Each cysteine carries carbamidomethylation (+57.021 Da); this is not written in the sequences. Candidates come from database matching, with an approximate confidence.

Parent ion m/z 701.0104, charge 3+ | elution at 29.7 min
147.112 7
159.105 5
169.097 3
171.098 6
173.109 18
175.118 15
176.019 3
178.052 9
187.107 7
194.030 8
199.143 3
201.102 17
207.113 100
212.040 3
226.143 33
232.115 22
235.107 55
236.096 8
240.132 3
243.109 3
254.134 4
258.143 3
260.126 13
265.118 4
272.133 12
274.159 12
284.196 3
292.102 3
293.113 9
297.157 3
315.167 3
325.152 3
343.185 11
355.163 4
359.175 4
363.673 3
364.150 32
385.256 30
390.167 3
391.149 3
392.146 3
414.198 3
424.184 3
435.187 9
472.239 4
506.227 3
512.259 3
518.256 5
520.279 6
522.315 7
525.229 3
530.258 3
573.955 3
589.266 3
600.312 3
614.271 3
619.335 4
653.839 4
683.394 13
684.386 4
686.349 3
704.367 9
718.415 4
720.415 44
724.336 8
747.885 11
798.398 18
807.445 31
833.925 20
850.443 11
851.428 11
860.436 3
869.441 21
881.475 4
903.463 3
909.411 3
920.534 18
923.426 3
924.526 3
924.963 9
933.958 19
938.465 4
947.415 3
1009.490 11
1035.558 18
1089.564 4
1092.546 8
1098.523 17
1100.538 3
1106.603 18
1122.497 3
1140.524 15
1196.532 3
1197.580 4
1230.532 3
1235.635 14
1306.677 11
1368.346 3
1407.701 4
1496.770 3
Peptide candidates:
1. AYEAATSTAEADLSPTHPIR	99%
Modifications: none; Formula: C90H141N25O33; Monoisotopic mass: 2100.0124 Da; Bond coverage: 16 of 19
Fragment matches: 175.118 [y1], 207.113 [a2], 235.107 [b2], 260.126 [int(ATS)], 265.118 [int(YE-CO)], 293.113 [int(YE)], 364.150 [b3], 385.256 [y3], 435.187 [b4], 506.227 [b5], 522.315 [y4], 589.266 [b6-H2O], 653.839 [y12(2+)], 704.367 [y13(2+)], 720.415 [y6], 747.885 [y14(2+)], 798.398 [y15(2+)], 807.445 [y7], 833.925 [y16(2+)], 860.436 [y17-H2O(2+)], 869.441 [y17(2+)], 920.534 [y8], 924.963 [y18-H2O(2+)], 933.958 [y18(2+)], 1035.558 [y9], 1089.564 [y10-NH3], 1106.603 [y10], 1235.635 [y11], 1306.677 [y12], 1407.701 [y13]

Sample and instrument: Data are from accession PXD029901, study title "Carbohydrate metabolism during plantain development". The sample comes from Musa AAB Group. Sample conditions: material: fruit pulp; extract: phenol extraction, ammonium acetate precipitation, tryptic digest. The peptides result from digestion with trypsin. The data come from Q Exactive.